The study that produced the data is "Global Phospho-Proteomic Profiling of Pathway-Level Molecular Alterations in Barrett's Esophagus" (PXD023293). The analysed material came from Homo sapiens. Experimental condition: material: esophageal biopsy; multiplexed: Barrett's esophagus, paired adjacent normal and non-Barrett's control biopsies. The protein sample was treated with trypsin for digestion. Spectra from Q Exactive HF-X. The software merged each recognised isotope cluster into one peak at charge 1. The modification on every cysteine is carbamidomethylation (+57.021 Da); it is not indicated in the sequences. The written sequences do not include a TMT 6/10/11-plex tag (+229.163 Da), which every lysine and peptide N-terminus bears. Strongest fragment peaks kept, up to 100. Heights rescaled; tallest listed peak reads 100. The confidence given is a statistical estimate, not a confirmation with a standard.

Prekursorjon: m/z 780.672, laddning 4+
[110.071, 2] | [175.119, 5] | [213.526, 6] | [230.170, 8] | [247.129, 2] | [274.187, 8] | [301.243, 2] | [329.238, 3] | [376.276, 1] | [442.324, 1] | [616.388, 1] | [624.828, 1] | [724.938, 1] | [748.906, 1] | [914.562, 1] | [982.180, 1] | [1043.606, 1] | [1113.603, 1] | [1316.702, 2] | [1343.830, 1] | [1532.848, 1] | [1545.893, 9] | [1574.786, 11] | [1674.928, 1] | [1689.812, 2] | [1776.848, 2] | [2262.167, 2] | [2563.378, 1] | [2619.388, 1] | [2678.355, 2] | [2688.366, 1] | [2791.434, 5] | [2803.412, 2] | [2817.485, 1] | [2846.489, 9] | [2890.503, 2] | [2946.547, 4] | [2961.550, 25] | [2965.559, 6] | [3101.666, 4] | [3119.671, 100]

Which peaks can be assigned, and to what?
3119.67 (precursor) | 1574.79 (y12) | 2846.49 (b20) | 1545.89 (b10) | 230.17 (whole tag) | 274.19 (y2) | 2791.43 (y21) | 175.12 (y1) | 329.24 (b1) | 1316.70 (y10) | 2262.17 (y16) | 2678.36 (y20) | 1689.81 (y13) | 301.24 (a1) | 1776.85 (y14) | 442.32 (b2) | 914.56 (y6) | 1043.61 (y7) | 1343.83 (b8) | 1674.93 (b11) | 2563.38 (b17) | 616.39 (b4)

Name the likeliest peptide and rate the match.
1. VLSSIEQKSN[Deamidated]EEGSEEKGPEVR - 99%

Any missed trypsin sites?
2; cleavage was missed after K8 and K17.

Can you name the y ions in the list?
y1, y2, y6, y7, y10, y12, y13, y14, y16, y20 and y21.

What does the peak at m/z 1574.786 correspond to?
m/z 1574.786 corresponds to y12, i.e. the last 12 residues (EEGSEEKGPEVR), charge 1+.